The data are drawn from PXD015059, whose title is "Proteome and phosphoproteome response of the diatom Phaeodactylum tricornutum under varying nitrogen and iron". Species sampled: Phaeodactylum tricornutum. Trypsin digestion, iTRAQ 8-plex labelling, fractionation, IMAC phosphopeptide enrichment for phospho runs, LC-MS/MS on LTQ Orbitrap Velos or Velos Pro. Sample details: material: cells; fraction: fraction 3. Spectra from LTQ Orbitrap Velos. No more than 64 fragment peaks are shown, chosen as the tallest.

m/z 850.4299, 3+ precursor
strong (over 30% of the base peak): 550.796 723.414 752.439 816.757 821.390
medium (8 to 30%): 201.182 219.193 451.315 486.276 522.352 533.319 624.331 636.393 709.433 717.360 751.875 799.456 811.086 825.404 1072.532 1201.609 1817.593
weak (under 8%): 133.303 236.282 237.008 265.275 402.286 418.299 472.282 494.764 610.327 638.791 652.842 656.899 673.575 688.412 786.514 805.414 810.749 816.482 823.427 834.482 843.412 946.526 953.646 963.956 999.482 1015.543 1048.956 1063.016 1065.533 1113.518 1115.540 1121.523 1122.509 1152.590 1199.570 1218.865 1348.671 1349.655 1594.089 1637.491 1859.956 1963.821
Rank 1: no reliable match
Observed mass: 2548.268 Da